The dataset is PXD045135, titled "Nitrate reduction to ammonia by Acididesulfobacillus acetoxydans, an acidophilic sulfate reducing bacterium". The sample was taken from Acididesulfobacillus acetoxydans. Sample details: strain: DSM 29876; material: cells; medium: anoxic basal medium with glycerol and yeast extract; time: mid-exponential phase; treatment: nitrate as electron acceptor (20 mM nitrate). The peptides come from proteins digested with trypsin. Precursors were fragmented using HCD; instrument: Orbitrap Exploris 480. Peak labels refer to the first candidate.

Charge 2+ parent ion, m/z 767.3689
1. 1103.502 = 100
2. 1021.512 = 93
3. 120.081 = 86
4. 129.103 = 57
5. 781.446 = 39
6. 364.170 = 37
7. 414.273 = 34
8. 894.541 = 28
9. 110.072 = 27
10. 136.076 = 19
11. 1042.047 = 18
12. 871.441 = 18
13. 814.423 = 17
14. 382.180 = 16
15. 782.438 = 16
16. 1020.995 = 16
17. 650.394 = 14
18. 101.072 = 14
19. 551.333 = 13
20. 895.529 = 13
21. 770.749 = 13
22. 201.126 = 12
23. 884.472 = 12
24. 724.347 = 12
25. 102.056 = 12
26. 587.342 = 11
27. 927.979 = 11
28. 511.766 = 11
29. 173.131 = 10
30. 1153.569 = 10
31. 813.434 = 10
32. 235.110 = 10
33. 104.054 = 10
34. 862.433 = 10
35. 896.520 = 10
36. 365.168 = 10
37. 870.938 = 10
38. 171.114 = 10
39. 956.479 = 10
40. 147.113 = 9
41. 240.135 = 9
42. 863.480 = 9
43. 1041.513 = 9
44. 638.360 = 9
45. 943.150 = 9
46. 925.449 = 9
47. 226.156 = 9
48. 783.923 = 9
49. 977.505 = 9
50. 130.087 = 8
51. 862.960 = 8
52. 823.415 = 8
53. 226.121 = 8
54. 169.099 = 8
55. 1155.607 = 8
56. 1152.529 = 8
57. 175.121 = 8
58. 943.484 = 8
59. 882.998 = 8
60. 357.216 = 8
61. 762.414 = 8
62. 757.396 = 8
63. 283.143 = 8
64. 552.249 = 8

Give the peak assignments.
102.056 immonium E | 104.054 immonium M | 120.081 immonium F | 175.121 y1+ | 235.110 b2+ | 364.170 b3-H2O+ | 382.180 b3+ | 724.347 y5+ | 823.415 y6+ | 1021.512 y8+

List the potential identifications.
#1 FSFMPTVSEFWR, very strong
Probable co-eluting peptide: SGGERIDATTDPKGAVANLVEKVFQENIIMVHPAVK [z=5] - 147.113 y1+ | 414.273 y4+ | 551.333 y5+ | 781.446 y7+ | 1103.502 b11+